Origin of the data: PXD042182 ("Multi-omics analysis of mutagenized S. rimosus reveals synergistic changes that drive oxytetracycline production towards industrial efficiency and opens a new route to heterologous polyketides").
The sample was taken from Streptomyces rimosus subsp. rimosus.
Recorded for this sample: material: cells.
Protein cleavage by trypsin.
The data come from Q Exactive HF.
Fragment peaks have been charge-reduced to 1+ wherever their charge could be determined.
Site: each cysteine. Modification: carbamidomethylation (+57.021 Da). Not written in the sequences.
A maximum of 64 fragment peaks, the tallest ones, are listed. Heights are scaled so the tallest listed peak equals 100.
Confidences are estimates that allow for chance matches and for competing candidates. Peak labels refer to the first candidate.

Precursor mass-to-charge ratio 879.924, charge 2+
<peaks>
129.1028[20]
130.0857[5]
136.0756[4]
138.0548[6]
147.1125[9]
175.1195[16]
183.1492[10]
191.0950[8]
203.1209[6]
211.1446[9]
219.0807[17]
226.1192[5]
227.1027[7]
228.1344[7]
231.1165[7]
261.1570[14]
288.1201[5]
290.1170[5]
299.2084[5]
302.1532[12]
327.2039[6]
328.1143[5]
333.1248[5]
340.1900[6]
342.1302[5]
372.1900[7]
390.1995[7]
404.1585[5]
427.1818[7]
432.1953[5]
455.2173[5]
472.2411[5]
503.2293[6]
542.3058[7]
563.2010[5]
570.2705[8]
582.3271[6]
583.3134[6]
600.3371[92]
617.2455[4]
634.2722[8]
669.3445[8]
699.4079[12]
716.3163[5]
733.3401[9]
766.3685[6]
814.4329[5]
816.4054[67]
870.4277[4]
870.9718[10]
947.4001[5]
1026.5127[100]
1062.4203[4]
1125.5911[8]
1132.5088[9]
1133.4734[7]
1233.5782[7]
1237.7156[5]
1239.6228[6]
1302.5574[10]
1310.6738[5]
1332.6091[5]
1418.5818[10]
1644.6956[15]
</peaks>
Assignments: 129.1028 -> y1-H2O, 130.0857 -> y1-NH3, 147.1125 -> y1, 183.1492 -> internal PI-CO, 203.1209 -> a2, 211.1446 -> internal PI, 219.0807 -> internal AM[Oxidation], 231.1165 -> b2, 261.1570 -> y2, 290.1170 -> internal AM[Oxidation]A, 302.1532 -> b3, 328.1143 -> internal PDD, 333.1248 -> internal M[Oxidation]AN, 340.1900 -> internal PIE, 372.1900 -> y3-H2O, 390.1995 -> y3, 404.1585 -> internal AM[Oxidation]AN, 427.1818 -> internal VPDD, 432.1953 -> internal M[Oxidation]ANV, 570.2705 -> b6-CH4SO, 582.3271 -> y5-H2O, 583.3134 -> y5-NH3, 600.3371 -> y5, 617.2455 -> b6-NH3, 634.2722 -> b6, 669.3445 -> b7-CH4SO, 699.4079 -> y6, 716.3163 -> b7-NH3, 733.3401 -> b7, 814.4329 -> y7, 1026.5127 -> y9, 1125.5911 -> y10, 1239.6228 -> y11, 1310.6738 -> y12
Proposed peptide: VMAM[Oxidation]ANVPDDVPIENK [99%]
Mods: oxidation on M4 | Calculated monoisotopic mass: 1757.8328 Da | Cleavages seen: 12 of 15 | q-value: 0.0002 | Order not shown by the fragments: V1-M2, P8-D9, P12-I13